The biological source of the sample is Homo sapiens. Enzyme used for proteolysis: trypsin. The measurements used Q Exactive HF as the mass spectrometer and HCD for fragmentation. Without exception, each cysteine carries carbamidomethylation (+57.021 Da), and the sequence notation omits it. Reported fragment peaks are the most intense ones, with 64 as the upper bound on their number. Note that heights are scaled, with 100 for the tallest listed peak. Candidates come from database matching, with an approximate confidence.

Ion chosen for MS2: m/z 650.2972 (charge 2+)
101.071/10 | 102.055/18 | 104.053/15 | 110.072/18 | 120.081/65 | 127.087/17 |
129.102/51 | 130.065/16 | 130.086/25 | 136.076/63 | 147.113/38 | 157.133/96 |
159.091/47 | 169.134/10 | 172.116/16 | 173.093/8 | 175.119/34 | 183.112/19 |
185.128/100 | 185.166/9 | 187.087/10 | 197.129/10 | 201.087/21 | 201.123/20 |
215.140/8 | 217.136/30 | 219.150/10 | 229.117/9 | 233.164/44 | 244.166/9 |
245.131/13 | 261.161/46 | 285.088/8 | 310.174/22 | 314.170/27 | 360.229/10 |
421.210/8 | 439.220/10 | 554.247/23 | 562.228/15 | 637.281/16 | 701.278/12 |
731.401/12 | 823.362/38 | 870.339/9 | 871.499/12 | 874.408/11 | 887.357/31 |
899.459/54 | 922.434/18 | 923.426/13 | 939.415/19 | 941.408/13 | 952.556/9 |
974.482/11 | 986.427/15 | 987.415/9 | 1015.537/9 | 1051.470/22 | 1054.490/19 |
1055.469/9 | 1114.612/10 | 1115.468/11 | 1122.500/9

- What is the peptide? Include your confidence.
  LAEVWM[+15.9949]DEYK
Posterior probability: 99%
Not ruled out: none

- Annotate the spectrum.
  b2	185.128
a2	157.133
Y immonium	136.076
y1-H2O	129.102
W immonium	159.091
y6-CH4SO	823.362
y1	147.113
y6	887.357
b3	314.170
y1-NH3	130.086
y4	554.247
y2	310.174
y8-CH4SO	1051.470
y7-CH4SO	922.434
E immonium	102.055
y5-CH4SO	637.281
M immonium	104.053
int. EVWM[+15.9949]	562.228
y7	986.427
y5	701.278
y8	1115.468
y3	439.220
y9-CH4SO	1122.500
y6-NH3	870.339
y3-H2O	421.210

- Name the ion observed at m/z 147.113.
  The annotation at m/z 147.113 is y1, which stands for the last residue (K), charge 1+.

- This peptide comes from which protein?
  Polypeptide N-acetylgalactosaminyltransferase 3 (GALNT3, Q14435), residues 439 to 448.